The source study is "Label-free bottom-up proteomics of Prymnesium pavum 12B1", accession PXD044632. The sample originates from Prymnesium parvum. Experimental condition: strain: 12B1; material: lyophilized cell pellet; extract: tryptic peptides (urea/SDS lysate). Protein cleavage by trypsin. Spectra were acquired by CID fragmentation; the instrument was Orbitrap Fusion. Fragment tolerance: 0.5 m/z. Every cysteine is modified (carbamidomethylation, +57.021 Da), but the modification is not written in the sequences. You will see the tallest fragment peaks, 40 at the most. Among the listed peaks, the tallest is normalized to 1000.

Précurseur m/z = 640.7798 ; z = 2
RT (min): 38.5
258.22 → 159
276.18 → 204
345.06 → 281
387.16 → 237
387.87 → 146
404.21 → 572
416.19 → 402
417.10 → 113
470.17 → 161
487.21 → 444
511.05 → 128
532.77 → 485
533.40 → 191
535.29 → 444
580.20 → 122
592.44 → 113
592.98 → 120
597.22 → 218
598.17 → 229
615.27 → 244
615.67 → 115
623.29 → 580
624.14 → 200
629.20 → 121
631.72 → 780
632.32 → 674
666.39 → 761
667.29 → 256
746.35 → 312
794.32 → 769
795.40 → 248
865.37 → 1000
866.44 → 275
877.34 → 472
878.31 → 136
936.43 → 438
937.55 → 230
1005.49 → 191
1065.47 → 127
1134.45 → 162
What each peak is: {"y2-H2O": 258.22, "y2": 276.18, "b3": 345.06, "y3-NH3": 387.16, "y3": 404.21, "b4": 416.19, "b4 M+1": 417.10, "b5-NH3": 470.17, "b5": 487.21, "y9 2+": 532.77, "y4": 535.29, "b6-H2O": 597.22, "b6-NH3": 598.17, "b6": 615.27, "precursor-H2O 2+": 631.72, "y5": 666.39, "y5 M+1": 667.29, "b7": 746.35, "y6": 794.32, "y6 M+1": 795.40, "y7": 865.37, "y7 M+1": 866.44, "b8": 877.34, "b8 M+1": 878.31, "y8": 936.43, "y8 M+1": 937.55, "b9": 1005.49, "b10": 1134.45}
Putative peptide: TDQAAQMMQEK (99%)
Theoretical neutral mass: 1279.5537 Da; Explained intensity: 79%; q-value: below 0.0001; Source protein: Calmodulin (AB1Y20_003861, A0AB34J7S2); Species: Prymnesium parvum; Precursor neutral mass: 1279.545 Da; Order taken from the database: T1-D2